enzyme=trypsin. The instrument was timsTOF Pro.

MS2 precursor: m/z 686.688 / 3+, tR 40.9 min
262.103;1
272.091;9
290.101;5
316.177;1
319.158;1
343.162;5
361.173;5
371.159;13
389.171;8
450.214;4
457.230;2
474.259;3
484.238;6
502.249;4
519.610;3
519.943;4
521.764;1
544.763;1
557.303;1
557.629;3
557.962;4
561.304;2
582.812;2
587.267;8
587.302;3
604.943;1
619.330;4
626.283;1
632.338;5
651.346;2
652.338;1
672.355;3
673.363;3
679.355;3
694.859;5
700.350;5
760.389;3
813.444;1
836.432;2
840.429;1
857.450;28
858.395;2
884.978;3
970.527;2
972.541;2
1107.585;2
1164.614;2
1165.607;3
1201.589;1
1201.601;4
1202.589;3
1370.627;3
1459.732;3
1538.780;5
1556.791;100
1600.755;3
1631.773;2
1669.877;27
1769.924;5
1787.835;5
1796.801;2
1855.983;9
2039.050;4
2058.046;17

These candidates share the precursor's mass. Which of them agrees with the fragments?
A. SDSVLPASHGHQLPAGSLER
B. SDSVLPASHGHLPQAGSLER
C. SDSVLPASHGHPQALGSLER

SDSVLPASHGHLPQAGSLER, listed as B.

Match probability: 0.99
What each peak is:
  1556.79 y15+
  857.45 y8+
  1669.88 y16+
  2058.05 parent+
  371.16 b4-H2O+
  1855.98 y18+
  272.09 b3-H2O+
  389.17 b4+
  587.27 PASHGH internal
  484.24 b5-H2O+
  1538.78 y15-H2O+
  290.10 b3+
  694.86 y13++
  632.34 y6+
  361.17 a4+
  502.25 b5+
  619.33 y18+++
  450.21 PASHG internal
  1201.60 b12+
  1459.73 y14+
  884.98 y17++
  1165.61 y11+ isotope
  474.26 a5+
  760.39 y7+
  582.81 y11++
  1164.61 y11+
  1107.59 y10+
  970.53 y9+
  561.30 y5+
  651.35 y12++
  544.76 b11++
  652.34 b7-H2O+
  840.43 y8-NH3+
  262.10 a3+